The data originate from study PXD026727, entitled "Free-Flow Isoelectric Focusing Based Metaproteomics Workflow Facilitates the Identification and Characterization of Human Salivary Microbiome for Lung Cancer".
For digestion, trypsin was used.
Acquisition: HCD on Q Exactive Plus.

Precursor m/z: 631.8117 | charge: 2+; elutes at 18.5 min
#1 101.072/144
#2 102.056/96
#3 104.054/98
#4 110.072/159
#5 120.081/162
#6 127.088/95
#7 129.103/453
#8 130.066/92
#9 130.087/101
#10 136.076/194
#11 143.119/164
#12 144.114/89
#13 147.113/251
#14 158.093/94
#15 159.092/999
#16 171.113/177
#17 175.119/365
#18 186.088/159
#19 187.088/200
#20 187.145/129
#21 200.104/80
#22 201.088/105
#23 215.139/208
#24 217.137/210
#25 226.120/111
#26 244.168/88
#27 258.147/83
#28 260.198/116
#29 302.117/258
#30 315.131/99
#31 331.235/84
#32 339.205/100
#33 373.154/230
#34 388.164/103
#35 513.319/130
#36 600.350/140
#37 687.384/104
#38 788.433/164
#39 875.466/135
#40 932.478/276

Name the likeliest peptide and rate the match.
SGWGSTSSPQLR
Estimated confidence: very strong, 99%

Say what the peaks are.
159.09 immonium W, 175.12 y1, 932.48 y9, 788.43 y7, 101.07 immonium Q, 600.35 y5, 875.47 y8, 513.32 y4, 687.38 y6, 388.16 b4, 339.21 PQL internal, 158.09 y1-NH3

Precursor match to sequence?
The error is +3.0 ppm, given a calculated m/z of 631.8098.

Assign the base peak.
It is immonium W at m/z 159.092: the immonium ion of tryptophan.

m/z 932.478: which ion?
m/z 932.478 is due to y9, that is, the last 9 residues (GSTSSPQLR), charge 1+.

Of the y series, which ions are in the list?
y1, y4, y5, y6, y7, y8 and y9.